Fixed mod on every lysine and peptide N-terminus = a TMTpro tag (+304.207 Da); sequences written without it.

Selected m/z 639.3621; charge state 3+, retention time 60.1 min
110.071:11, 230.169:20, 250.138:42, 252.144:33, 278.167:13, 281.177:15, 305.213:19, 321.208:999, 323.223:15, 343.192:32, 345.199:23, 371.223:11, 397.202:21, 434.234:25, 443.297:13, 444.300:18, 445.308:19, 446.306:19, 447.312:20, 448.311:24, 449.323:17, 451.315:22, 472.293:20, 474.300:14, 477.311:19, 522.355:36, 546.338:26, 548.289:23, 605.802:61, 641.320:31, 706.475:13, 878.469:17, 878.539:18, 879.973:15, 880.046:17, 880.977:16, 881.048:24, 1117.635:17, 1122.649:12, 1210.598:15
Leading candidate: RQYDIDDAIAK (90%)
Calculated mass: 1915.0660 Da
Mass error: -0.8 ppm
Explained intensity: 13%
Backbone bonds with an ion: 6 of 10
Source protein: Plectin (PLEC, Q15149)
Location: 4338-4348
Species: Homo sapiens
Order taken from the database: R1-D4, I5-D6
Peak assignments: whole tag (305.213); b4(2+) (434.234); y1 (451.315); y2 (522.355); b6(2+) (548.289); b7(2+) (605.802); b8(2+) (641.320); y4 (706.475); b7 (1210.598)

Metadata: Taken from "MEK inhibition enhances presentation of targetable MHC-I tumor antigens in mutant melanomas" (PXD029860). Species sampled: Homo sapiens. Recorded for this sample: strain: SK-MEL-28; material: melanoma cells. Enzymatic digestion was performed using trypsin. Spectra were recorded on Orbitrap Exploris 480 using HCD fragmentation.